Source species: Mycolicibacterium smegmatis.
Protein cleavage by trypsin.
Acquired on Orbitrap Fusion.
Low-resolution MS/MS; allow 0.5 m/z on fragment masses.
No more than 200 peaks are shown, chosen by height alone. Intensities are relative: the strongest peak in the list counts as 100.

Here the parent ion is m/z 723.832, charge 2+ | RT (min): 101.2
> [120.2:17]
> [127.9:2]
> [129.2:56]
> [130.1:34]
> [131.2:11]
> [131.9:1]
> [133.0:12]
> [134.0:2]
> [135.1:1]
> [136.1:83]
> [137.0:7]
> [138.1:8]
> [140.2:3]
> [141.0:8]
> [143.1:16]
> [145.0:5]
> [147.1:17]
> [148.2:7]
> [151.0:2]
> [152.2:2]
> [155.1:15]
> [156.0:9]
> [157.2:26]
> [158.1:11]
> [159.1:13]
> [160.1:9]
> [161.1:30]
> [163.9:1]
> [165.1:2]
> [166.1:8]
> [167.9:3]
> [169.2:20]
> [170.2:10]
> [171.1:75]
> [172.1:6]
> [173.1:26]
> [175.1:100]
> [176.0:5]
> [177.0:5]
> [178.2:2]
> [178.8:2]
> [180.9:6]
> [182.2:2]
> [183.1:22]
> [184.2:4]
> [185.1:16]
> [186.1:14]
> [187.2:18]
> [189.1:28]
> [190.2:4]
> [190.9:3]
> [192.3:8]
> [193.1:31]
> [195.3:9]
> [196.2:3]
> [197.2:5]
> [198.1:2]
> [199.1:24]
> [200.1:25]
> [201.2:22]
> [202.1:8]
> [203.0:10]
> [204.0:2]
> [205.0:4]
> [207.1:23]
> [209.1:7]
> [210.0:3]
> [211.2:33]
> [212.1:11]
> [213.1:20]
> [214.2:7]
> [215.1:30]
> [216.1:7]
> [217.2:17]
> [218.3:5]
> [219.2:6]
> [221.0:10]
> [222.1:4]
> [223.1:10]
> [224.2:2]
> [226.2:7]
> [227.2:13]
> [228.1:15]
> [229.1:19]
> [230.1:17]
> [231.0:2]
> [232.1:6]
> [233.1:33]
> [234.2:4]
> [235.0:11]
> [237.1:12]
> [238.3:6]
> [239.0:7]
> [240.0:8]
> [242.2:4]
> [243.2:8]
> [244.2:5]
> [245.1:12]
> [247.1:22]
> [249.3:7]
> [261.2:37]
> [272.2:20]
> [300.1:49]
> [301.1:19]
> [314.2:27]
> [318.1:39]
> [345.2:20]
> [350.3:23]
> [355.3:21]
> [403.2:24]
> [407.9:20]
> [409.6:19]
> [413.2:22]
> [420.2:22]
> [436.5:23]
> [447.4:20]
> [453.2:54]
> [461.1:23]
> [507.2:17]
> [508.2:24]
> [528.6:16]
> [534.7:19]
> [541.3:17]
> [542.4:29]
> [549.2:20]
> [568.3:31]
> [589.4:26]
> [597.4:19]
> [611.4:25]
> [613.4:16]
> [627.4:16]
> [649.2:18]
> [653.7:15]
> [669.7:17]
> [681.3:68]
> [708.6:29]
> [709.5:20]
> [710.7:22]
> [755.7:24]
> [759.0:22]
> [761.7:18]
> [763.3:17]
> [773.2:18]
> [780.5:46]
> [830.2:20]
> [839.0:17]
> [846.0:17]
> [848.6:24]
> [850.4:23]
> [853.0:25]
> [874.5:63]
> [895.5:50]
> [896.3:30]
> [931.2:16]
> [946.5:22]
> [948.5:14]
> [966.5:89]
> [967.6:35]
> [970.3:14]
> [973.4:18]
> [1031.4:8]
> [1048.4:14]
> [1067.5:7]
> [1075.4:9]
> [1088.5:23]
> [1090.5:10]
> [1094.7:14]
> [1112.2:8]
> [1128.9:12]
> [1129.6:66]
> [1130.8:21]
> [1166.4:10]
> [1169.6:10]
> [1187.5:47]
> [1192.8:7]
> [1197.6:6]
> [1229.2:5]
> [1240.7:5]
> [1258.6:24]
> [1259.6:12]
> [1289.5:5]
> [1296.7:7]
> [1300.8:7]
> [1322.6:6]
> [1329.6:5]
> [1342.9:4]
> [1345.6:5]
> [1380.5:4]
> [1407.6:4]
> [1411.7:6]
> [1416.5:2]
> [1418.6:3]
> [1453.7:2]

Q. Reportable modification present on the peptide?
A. No modification to report.

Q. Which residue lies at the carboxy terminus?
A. That is arginine (R).

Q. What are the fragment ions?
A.
175.1: y1
453.2: y3
568.3: y4
681.3: y5
780.5: y6
895.5: y7
966.5: y8
1129.6: y9
1258.6: y10
1345.6: y11
189.1: b2
318.1: b3
157.2: y1-H2O
763.3: y6-NH3
948.5: y8-H2O
171.1: b2-H2O
300.1: b3-H2O
161.1: a2
120.2: immonium F
136.1: immonium Y
967.6: y8 M+1
1259.6: y10 M+1

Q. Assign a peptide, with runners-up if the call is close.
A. TSEYADVLDMFR
Confidence in the match: secure

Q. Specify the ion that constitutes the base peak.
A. m/z 175.1 = y1; the last residue (R), charge 1+.

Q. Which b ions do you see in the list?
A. b2 and b3.